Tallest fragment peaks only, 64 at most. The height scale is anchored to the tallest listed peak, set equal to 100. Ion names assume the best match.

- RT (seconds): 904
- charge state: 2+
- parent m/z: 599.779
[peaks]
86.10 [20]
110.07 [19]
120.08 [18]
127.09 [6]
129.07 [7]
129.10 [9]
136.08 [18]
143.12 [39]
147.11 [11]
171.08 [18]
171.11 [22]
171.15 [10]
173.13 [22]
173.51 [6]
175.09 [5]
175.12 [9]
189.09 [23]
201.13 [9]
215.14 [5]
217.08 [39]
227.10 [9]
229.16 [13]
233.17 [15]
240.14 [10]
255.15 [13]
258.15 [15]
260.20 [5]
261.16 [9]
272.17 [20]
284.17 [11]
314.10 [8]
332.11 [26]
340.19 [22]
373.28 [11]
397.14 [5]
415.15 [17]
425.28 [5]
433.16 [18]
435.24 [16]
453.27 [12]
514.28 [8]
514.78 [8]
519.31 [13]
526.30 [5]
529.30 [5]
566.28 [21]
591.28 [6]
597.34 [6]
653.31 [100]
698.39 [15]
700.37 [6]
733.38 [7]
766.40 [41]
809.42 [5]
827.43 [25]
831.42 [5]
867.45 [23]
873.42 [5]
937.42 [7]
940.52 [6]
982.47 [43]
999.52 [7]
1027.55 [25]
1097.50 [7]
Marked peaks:
175.12,y1
272.17,y2
435.24,y3
566.28,y4
653.31,y5
766.40,y6
867.45,y7
982.47,y8
1097.50,y9
217.08,b2
332.11,b3
433.16,b4
255.15,y2-NH3
314.10,b3-H2O
415.15,b4-H2O
189.09,a2
173.13,int LS-CO
201.13,int LS
215.14,int TL
86.10,immonium L/I
136.08,immonium Y
Ranked matches: {"TDDTLSMYPR": "99%"}
PTMs: none
Formula: C50H79N13O19S
Theoretical neutral mass: 1197.5336 Da
Explained intensity: 51%
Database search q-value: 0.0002
Protein match: Heterotrimeric G protein gamma subunit GPG1 (GPG1, P53130)
Protein's organism: Saccharomyces cerevisiae
Order not fixed by the main ion series: none

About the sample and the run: Taxon: Saccharomyces cerevisiae. Sample conditions: method: nano C18 LC, Orbitrap Fusion DDA, label-free. Enzyme used for proteolysis: trypsin. Ions fragmented via HCD.